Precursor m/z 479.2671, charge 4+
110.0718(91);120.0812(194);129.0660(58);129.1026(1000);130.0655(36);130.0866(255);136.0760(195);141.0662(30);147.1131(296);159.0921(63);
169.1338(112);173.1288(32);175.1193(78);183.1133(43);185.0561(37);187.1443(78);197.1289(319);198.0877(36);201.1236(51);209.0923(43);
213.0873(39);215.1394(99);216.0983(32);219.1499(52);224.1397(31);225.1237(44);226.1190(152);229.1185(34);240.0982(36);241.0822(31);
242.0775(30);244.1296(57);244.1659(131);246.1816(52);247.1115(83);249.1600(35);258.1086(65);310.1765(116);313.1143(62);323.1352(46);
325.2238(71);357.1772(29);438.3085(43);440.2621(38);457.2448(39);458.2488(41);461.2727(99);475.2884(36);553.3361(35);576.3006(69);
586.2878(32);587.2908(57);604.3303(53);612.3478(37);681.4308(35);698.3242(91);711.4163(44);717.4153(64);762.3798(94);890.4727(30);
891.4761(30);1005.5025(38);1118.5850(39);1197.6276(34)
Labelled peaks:
147.11: y1+
246.18: y2+
461.27: y5+
576.30: y6+
762.38: y7+
890.47: y8+
1005.50: y9+
1118.59: y10+
229.12: b2+
129.10: y1-H2O+
130.09: y1-NH3+
201.12: a2+
198.09: GSA-H2O internal
216.10: GSA internal
325.22: KPV internal
438.31: PVKI internal
553.34: PVKID internal
681.43: PVKIDK internal
159.09: Imm-W
891.48: y8+ isotope
Sequence: IDDKPVKIDKWDGSAVK
Estimated probability: 99%
Chemical formula: C86H140N22O27; Explained intensity: 44%; Precursor neutral mass: 1913.039 Da; Order not fixed by the main ion series: I1-D2, D3-K7, G13-A15

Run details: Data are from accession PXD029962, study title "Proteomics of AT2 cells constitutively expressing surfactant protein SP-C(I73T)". In terms of species, the sample is from Mus musculus. Sample details: strain: C57BL/6J; material: isolated lung alveolar type 2 cells; genotype: Sftpc I73T knock-in with Emc3 deletion in AT2 cells (I73T/CreERT;Emc3 flox/flox). Protein digestion was performed with trypsin. The peptide ions were fragmented by HCD; the mass spectrometer was Q Exactive HF.